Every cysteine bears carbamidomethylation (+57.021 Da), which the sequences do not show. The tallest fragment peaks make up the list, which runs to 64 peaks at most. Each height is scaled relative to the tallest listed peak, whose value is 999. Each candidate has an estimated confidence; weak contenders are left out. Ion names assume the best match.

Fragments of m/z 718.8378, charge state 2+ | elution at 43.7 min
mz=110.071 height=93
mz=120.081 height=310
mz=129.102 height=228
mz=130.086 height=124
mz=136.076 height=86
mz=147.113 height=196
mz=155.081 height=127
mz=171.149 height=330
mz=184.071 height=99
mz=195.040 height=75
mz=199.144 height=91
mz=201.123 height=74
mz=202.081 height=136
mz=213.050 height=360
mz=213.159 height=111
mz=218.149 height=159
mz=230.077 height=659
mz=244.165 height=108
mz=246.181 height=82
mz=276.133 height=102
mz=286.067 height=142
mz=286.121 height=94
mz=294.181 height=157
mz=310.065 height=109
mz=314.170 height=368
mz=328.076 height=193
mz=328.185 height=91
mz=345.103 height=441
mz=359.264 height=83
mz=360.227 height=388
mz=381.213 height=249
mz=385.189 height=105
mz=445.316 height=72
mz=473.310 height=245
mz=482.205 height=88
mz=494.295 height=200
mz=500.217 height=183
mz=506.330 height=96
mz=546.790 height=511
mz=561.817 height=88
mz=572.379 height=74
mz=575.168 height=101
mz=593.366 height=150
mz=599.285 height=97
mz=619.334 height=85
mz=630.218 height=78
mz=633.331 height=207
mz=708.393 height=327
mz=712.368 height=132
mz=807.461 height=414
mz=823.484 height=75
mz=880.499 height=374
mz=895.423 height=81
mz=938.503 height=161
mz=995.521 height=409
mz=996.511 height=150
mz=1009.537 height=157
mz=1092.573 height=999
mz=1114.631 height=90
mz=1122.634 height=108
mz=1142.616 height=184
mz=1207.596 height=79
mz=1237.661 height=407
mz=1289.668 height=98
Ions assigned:
147.113 → y1 +K
218.149 → y2 +A
381.213 → y3 +Y
494.295 → y4 +L
593.366 → y5 +V
708.393 → y6 +D
807.461 → y7 +V
938.503 → y8 +M
995.521 → y9 +G
1092.573 → y10 +P
546.790 → y10 2+
1207.596 → y11 +D
230.077 → b2 +ND
345.103 → b3 +D
630.218 → b6 +PGM
129.102 → y1-H2O
130.086 → y1-NH3
201.123 → y2-NH3
213.050 → b2-NH3
328.076 → b3-NH3
202.081 → a2
155.081 → internal PG
213.159 → internal VL
286.121 → internal PGM
314.170 → internal VDV
328.185 → internal DVL
385.189 → internal PGMV
500.217 → internal PGMVD
599.285 → internal PGMVDV
136.076 → imm(Y)
Proposed sequence: NDDPGMVDVLYAK [0.99]
Mods: none | Elemental formula: C62H97N15O22S | Error: -3.0 ppm | Bond coverage: 11 of 12 | Protein match: Activating signal cointegrator 1 complex subunit 1 (ASCC1, Q8N9N2) | Species: Homo sapiens | Precursor neutral mass: 1435.661 Da

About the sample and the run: The sample under study is from Homo sapiens. The method of fragmentation was HCD.